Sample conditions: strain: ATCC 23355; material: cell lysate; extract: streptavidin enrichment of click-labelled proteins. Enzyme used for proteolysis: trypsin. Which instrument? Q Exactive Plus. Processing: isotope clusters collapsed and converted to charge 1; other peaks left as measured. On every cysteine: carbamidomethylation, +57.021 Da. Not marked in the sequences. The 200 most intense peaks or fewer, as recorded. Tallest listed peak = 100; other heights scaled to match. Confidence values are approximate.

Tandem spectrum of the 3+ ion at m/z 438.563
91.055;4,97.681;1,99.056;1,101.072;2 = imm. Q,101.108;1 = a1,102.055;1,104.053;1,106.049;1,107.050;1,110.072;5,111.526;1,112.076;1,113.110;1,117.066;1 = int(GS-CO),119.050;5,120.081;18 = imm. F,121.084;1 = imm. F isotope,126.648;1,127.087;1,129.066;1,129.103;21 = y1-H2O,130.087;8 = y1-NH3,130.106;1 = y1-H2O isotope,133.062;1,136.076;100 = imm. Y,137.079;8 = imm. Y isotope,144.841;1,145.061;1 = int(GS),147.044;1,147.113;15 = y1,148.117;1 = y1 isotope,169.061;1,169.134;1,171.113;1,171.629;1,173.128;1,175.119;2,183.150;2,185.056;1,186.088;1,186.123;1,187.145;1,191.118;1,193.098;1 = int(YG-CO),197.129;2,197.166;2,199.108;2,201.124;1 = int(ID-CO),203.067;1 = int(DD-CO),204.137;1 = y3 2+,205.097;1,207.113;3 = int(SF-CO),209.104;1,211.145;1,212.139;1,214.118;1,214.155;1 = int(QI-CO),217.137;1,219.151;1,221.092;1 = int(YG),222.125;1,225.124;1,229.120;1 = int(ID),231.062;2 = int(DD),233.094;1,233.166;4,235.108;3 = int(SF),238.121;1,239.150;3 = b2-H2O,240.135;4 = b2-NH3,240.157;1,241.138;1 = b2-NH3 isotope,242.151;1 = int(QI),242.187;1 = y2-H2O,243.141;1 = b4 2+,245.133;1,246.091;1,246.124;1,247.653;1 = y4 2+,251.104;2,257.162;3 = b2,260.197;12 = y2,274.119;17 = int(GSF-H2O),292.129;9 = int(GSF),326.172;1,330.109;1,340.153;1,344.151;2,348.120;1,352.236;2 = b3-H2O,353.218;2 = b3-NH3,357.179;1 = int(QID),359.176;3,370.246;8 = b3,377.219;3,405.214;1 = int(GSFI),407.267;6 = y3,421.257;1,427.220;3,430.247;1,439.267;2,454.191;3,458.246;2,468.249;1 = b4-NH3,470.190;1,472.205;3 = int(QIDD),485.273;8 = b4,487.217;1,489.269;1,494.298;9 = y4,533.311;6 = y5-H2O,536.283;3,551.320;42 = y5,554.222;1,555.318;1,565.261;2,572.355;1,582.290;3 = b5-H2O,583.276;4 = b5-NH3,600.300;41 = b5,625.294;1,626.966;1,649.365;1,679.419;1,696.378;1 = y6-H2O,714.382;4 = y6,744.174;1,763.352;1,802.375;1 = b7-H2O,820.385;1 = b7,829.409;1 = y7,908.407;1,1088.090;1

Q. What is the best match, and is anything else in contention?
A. {"KQIDDYGSFIK": "confident, 99%"}

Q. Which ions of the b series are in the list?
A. b2, b3, b4, b5 and b7.

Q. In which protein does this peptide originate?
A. Aspartate--tRNA ligase (aspS, A0A7H8UFR6), residues 332 to 342.